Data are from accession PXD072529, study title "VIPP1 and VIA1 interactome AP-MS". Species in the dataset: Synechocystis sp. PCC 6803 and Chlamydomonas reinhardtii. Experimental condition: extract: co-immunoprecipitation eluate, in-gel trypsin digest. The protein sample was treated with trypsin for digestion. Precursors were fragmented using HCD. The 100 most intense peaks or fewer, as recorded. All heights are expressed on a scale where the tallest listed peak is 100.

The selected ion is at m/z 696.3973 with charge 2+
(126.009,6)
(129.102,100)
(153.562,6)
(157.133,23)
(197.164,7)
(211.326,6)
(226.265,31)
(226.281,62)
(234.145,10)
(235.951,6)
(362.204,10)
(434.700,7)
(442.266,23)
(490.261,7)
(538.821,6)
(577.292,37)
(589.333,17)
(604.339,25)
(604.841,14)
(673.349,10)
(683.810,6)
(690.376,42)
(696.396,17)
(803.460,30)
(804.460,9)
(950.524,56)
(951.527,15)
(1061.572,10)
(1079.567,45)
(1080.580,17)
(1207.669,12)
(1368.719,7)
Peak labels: [(234.145, "y2 +SK"), (362.204, "y4 +GA"), (490.261, "y5 +Q"), (577.292, "y6 +S"), (690.376, "y7 +L"), (803.460, "y8 +I"), (950.524, "y9 +F"), (1079.567, "y10 +E"), (1207.669, "y11 +K"), (604.339, "y11++"), (442.266, "b4"), (589.333, "b5 +F"), (129.102, "y1-H2O"), (673.349, "y7-NH3"), (1061.572, "y10-H2O"), (157.133, "a2"), (696.396, "parent++"), (604.841, "y11++ isotope"), (804.460, "y8 isotope"), (951.527, "y9 isotope")]
Peptide call: ALKEFILSQGASK (confident)
Mods: none | Molecular formula: C63H106N16O19 | Calculated monoisotopic mass: 1390.7820 Da | Explained intensity: 75% | Protein: glutamate--tRNA ligase (CHLRE_11g467547v5, A8JF35) | Observed mass: 1390.780 Da | Peptide ends: one end was not made by the enzyme | Residues the ladder does not order: A1-L2, G10-A11, S12-K13